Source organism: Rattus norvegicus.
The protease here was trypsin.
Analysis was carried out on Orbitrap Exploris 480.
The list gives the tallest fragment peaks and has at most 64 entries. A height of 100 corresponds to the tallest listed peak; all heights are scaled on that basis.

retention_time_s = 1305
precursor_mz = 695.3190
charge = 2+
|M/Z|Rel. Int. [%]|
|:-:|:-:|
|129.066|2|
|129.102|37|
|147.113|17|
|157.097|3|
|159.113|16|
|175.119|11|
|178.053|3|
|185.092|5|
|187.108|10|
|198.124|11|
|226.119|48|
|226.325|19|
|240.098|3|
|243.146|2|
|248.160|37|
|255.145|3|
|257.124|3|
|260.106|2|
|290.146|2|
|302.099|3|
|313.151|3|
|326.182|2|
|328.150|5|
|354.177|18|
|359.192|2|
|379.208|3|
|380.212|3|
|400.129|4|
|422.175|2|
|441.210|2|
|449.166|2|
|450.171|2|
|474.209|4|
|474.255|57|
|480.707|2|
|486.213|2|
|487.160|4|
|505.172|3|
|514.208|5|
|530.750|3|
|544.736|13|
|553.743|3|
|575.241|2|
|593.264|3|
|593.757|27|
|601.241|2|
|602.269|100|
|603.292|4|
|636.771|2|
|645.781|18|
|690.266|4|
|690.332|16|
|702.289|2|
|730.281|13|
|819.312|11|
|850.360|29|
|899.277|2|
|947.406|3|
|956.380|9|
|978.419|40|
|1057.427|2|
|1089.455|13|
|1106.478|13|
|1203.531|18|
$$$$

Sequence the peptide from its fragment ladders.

Precursor at m/z 695.3190 and 2+, hence neutral mass 1388.623 Da.

y ions, from the C-terminus, starting at water plus a proton (19.018):
y1 147.113: +128.095 = K
y2 248.160: +101.047 = T
y4 474.255: +226.095 = a gap (could be E + P, in either order)
y5 603.292: +129.037 = E
y6 690.332: +87.040 = S
y7 850.360: +160.028 = C(+57.02)
y8 978.419: +128.059 = Q
y9 1106.478: +128.059 = Q
y10 1203.531: +97.053 = P
Spacing between the final y ion and MH+: 186.10 = a gap (could be S + V, in either order)

That gives (186.10 Da)PQQC[Carbamidomethyl]SE(226.095 Da)TK; these steps do not settle the rest.

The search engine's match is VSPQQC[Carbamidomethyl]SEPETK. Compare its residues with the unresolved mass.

Gap 186.10 -> VS (186.100)
Gap 226.095 -> PE (226.095)
Total: 1388.624 Da calculated, 1388.623 Da from the precursor.

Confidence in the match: 0.99
Marked peaks:
y1-H2O 129.102
y1 147.113
internal-SP-CO 157.097
a2 159.113
internal-SP 185.092
b2 187.108
internal-PQ-CO 198.124
internal-PQ 226.119
y2 248.160
internal-QQ 257.124
internal-SPQ 313.151
internal-PET 328.150
internal-PQQ 354.177
y3-H2O 359.192
internal-SPQQ 441.210
y4 474.255
y8-H2O^2+ 480.707
internal-QC[Carbamidomethyl]SE 505.172
internal-PQQC[Carbamidomethyl] 514.208
y9-H2O^2+ 544.736
y9^2+ 553.743
y10-H2O^2+ 593.264
y10-NH3^2+ 593.757
internal-PQQC[Carbamidomethyl]S 601.241
y10^2+ 602.269
y5 603.292
y11^2+ 645.781
y6 690.332
internal-PQQC[Carbamidomethyl]SE 730.281
y7 850.360
y8 978.419
y9-NH3 1089.455
y9 1106.478
y10 1203.531